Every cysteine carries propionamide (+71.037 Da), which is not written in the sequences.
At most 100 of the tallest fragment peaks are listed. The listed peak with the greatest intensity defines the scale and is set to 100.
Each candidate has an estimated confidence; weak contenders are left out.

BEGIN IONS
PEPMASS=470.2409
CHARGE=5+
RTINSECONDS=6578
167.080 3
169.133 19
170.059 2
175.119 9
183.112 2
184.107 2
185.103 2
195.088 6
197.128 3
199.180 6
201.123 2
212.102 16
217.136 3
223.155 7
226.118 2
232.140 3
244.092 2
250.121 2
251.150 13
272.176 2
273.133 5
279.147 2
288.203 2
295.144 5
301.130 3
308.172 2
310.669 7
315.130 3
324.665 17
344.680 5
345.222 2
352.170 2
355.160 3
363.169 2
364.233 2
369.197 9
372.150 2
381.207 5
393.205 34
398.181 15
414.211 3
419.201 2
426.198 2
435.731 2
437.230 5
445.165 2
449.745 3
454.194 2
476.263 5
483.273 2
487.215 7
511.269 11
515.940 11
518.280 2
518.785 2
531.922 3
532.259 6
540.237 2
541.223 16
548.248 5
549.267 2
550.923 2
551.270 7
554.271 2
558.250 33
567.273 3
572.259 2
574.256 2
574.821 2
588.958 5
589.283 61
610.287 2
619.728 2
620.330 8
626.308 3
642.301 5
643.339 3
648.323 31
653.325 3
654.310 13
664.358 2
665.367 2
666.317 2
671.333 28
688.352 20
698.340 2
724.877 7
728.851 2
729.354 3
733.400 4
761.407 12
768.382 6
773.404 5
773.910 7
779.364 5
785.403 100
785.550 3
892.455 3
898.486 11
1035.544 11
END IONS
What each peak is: 175.119 [y1]; 232.140 [y2]; 369.197 [y3]; 185.103 [y3(2+)]; 532.259 [y4]; 589.283 [y5]; 295.144 [y5(2+)]; 688.352 [y6]; 344.680 [y6(2+)]; 785.403 [y7]; 393.205 [y7(2+)]; 898.486 [y8]; 449.745 [y8(2+)]; 1035.544 [y9]; 518.280 [y9(2+)]; 574.821 [y10(2+)]; 724.877 [y12(2+)]; 773.404 [y13(2+)]; 515.940 [y13(3+)]; 487.215 [b4]; 558.250 [b5]; 671.333 [b6]; 352.170 [y3-17]; 572.259 [y5-17]; 768.382 [y7-17]; 226.118 [b2-18]; 355.160 [b3-18]; 540.237 [b5-18]; 541.223 [b5-17]; 653.325 [b6-18]; 654.310 [b6-17]; 643.339 [a6]; 169.133 [internal-PV-28]; 184.107 [internal-PN-28]; 195.088 [internal-HG]; 197.128 [internal-PV]; 212.102 [internal-PN]; 223.155 [internal-LH-28]; 244.092 [internal-EN]; 251.150 [internal-LH]; 273.133 [internal-NW-28]; 301.130 [internal-NW]; 315.130 [internal-ENA]; 364.233 [internal-LHL]; 398.181 [internal-PNW]; 414.211 [internal-NWL]; 437.230 [internal-WLH]; 511.269 [internal-PNWL]; 551.270 [internal-NWLH]; 554.271 [internal-PVGYH]; 648.323 [internal-PNWLH]; 761.407 [internal-PNWLHL]; 518.785 [y9(2+) isotope]; 773.910 [y13(2+) isotope]
Sequences that fit:
  DKENALMPNWLHLPVGYHGR (0.99)
Modified residues: none; Chemical formula: C106H159N31O28S; Explained intensity: 80%; Bonds covered: 15 of 19; Neutral mass: 2346.168 Da; Residues whose order the peaks leave open: D1-N4, N9-W10

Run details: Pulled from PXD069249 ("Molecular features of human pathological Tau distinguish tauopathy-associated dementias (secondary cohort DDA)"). The sample was obtained from Homo sapiens. Sample conditions: material: brain tissue, Brodmann area 39; extract: sarkosyl-insoluble fraction; clinical group: corticobasal degeneration. The sample was digested using trypsin. Acquisition details: instrument Q Exactive HF, fragmentation HCD.